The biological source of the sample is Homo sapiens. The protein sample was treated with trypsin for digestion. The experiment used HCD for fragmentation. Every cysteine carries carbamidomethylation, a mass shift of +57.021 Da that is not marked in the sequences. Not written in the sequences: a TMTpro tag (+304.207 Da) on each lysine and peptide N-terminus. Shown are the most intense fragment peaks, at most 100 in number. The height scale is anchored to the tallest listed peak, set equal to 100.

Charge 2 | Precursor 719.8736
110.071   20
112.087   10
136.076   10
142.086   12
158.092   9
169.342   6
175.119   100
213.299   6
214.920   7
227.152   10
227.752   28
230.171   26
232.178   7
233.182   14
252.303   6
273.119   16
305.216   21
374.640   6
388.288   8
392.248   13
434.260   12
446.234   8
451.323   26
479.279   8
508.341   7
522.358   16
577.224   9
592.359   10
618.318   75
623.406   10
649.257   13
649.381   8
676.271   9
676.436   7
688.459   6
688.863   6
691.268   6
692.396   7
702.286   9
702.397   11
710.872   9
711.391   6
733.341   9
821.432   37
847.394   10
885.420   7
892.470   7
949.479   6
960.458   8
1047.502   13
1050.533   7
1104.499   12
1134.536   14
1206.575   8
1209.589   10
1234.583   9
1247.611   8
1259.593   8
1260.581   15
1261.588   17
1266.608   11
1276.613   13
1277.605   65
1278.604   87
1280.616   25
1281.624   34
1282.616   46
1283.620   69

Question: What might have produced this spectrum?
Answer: SSLGGDATGVDR
Conf.: 0.99
Alternatives: -

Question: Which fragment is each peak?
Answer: 112.087 [imm. R-NH3]; 158.092 [y1-NH3]; 175.119 [y1]; 273.119 [y2-NH3]; 305.216 [tag ion]; 392.248 [b1]; 446.234 [y4]; 479.279 [b2]; 592.359 [b3]; 618.318 [y6]; 649.381 [b4]; 710.872 [precursor-H2O^2]; 733.341 [y7]; 821.432 [b6]; 847.394 [y9]; 892.470 [b7]; 960.458 [y10]; 1047.502 [y11]; 1050.533 [b9]

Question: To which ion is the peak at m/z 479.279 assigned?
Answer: The ion b2 gives the peak at m/z 479.279; it corresponds to the first 2 residues (SS), charge 1+.

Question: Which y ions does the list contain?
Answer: y1, y4, y6, y7, y9, y10 and y11.